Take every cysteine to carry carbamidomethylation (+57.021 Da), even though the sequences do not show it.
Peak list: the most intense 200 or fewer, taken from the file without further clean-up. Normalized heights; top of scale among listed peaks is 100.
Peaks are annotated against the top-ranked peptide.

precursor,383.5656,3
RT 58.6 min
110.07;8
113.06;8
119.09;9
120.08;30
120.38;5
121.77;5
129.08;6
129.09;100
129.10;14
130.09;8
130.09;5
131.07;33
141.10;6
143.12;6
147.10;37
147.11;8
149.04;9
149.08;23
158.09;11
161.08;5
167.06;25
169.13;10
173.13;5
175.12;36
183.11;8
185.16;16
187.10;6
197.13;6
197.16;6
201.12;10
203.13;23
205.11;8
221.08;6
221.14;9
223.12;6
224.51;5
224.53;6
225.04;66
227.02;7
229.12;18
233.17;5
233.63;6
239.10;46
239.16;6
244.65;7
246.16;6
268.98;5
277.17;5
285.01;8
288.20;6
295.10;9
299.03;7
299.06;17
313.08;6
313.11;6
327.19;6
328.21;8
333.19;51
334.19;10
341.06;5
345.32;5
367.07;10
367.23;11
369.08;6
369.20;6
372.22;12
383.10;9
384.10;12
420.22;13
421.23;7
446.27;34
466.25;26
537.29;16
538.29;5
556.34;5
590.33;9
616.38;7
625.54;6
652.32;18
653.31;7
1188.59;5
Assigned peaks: y1 175.12, y2 246.16, y3 333.19, y4 446.27, y6 616.38, b3 420.22, b5 590.33, y1-NH3 158.09, y3 iso1 334.19, b3 iso1 421.23
Top hit: KYQIGLLSAR
Posterior probability: 0.99
Modified residues: none
Error: +3.2 ppm
Intensity explained: 17%
Protein: Cytochrome b5 domain-containing protein 1 (CHLRE_09g403200v5, A0A2K3DCN8)
Protein positions: 117-126
Species: Chlamydomonas reinhardtii

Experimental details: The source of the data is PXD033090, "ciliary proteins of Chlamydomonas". Organism: Chlamydomonas reinhardtii. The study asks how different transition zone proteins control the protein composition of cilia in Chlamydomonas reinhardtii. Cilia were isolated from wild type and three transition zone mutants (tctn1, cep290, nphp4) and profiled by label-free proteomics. Sample details: strain: 21gr (CC-1690, mt+); genotype: wild type; material: cilia. Protease: trypsin. Acquisition details: instrument Q Exactive HF, fragmentation HCD.